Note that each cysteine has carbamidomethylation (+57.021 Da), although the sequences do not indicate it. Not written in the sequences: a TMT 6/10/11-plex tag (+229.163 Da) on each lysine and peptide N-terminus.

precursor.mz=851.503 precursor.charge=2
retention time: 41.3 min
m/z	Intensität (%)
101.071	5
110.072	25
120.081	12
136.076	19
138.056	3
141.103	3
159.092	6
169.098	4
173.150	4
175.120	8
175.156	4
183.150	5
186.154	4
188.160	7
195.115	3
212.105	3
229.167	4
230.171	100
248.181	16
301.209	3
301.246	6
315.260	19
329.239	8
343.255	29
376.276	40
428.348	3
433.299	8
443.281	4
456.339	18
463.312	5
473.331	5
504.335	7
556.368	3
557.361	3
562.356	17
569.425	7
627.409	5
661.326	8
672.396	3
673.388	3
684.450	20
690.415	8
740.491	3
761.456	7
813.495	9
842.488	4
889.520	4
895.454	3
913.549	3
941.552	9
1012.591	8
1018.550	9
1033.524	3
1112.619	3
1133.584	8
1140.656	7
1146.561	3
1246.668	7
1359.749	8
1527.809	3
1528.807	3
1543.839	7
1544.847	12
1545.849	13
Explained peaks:
- 376.276: y1
- 562.356: y2
- 690.415: y3
- 761.456: y4
- 889.520: y5
- 1018.550: y6
- 1133.584: y7
- 1246.668: y8
- 1359.749: y9
- 343.255: b1
- 456.339: b2
- 569.425: b3
- 684.450: b4
- 813.495: b5
- 941.552: b6
- 1012.591: b7
- 1140.656: b8
- 673.388: y3-17
- 315.260: a1
- 428.348: a2
- 101.071: imm. Q
- 159.092: imm. W
- 230.171: tag ion
Interpretation: ILLDEQAQWK (almost certain)
Cleavages seen: 9 of 9; Protein's organism: Homo sapiens; Precursor neutral mass: 1700.991 Da
Likely interfering peptide: VNLAIWDTAGQER (2+), giving y1 175.120, b2 443.281, b3 556.368, b4 627.409, y6 661.326, b5 740.491, y10 1146.561, b12 1527.809

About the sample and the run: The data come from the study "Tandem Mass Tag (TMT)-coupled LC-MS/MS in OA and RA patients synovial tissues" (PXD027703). The material is from Homo sapiens. Conditions of this sample: run type: fraction series; material: synovial tissue; mixed groups: rheumatoid arthritis pools and osteoarthritis pools; extract: high pH reversed-phase peptide fraction. Peptides were produced with trypsin as the protease. Which instrument and fragmentation? Q Exactive and HCD.